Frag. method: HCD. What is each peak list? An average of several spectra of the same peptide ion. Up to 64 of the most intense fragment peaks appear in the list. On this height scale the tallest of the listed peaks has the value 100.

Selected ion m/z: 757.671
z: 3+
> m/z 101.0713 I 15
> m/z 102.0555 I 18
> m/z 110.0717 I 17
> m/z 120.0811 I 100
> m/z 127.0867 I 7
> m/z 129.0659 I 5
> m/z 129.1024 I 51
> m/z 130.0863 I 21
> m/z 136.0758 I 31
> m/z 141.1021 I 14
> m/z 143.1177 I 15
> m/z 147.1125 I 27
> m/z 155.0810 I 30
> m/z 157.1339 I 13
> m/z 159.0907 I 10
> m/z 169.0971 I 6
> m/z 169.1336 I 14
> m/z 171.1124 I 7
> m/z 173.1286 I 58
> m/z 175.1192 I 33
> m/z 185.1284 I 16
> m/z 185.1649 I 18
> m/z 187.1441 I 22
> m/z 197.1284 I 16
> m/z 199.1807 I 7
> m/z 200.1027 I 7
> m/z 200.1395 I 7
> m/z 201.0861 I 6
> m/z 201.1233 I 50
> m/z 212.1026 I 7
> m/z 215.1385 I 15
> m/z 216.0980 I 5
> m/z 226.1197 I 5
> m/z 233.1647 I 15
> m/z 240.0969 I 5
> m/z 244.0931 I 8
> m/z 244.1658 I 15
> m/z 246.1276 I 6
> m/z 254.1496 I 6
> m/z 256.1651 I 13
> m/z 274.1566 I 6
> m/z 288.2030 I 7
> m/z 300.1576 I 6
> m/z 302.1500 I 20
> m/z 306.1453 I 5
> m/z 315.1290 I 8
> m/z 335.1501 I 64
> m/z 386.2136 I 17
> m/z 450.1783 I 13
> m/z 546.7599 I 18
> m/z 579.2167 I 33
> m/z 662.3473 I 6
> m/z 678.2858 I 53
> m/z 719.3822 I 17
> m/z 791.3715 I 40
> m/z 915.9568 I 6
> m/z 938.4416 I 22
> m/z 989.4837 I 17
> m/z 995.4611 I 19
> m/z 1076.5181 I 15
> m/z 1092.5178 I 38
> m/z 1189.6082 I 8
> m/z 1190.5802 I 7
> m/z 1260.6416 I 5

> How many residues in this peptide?
20 residues long.

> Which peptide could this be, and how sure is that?
SLAQDFDNSSNPGFLVEDC(cam)R 0.99

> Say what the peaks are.
m/z 101.0713: imm Q
m/z 102.0555: imm E
m/z 120.0811: imm F
m/z 127.0867: PG-CO internal
m/z 155.0810: PG internal
m/z 157.1339: LA-CO internal
m/z 173.1286: a2
m/z 175.1192: y1
m/z 185.1284: LA internal
m/z 200.1027: AQ internal
m/z 201.1233: b2
m/z 212.1026: NP internal
m/z 216.0980: QD-CO internal
m/z 244.0931: QD internal
m/z 244.1658: a3
m/z 254.1496: b3-H2O
m/z 302.1500: PGF internal
m/z 315.1290: AQD internal
m/z 335.1501: y2
m/z 450.1783: y3
m/z 546.7599: y9^2
m/z 579.2167: y4
m/z 678.2858: y5
m/z 791.3715: y6
m/z 938.4416: y7
m/z 995.4611: y8
m/z 1092.5178: y9

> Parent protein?
Putative oxidoreductase YgfK (ygfK, Q46811), residues 963 to 982.

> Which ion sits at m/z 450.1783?
That peak, m/z 450.1783, is y3: the last 3 residues (DCR), charge 1+.

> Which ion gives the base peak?
The peak at m/z 120.0811 comes from imm F, that is, the immonium ion of phenylalanine.